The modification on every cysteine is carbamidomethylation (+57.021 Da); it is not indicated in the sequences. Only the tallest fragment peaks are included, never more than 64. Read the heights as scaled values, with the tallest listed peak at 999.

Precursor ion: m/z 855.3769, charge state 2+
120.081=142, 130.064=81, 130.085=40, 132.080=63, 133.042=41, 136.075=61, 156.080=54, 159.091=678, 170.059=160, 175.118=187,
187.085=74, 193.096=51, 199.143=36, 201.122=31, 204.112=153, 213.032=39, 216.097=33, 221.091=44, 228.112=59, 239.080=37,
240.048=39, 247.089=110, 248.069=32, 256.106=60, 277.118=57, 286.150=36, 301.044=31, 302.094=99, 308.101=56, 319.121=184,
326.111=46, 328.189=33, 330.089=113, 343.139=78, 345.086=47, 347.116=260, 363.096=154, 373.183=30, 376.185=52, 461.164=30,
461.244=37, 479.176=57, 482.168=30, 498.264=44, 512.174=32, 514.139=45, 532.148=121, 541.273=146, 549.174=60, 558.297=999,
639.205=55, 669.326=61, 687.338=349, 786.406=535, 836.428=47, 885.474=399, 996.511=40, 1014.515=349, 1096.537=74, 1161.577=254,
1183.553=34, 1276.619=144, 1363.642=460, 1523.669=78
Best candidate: WCSDFEVVEPASQR 0.99
Modified residues: only the fixed ones
Backbone bonds with an ion: 11 of 13
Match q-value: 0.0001
Protein match: Lipoprotein LPP20-like domain-containing protein (NITMOv2_3175, A0A0K2GFE9)
Protein positions: 293-306
Taxon: Nitrospira moscoviensis
What each peak is: 120.08: imm. F; 133.04: imm. C(cam); 159.09: imm. W; 175.12: y1; 199.14: int VV; 216.10: int SQ; 248.07: int CS; 277.12: int FE; 286.15: y2-NH3; 319.12: a2; 345.09: int CSD-H2O; 347.12: b2; 363.10: int CSD; 373.18: y3-NH3; 376.19: int FEV; 461.24: y4; 479.18: int SDFE; 541.27: y5-NH3; 549.17: b4; 558.30: y5; 669.33: y6-H2O; 687.34: y6; 786.41: y7; 885.47: y8; 996.51: y9-H2O; 1014.52: y9; 1161.58: y10; 1276.62: y11; 1363.64: y12; 1523.67: y13

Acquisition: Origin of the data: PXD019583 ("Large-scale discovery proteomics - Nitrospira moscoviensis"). Species sampled: Nitrospira moscoviensis. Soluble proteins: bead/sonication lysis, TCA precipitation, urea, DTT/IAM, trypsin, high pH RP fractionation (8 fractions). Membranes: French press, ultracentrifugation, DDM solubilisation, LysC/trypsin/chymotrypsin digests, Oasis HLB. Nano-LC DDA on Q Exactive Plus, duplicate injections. Proteins were subjected to digestion with trypsin.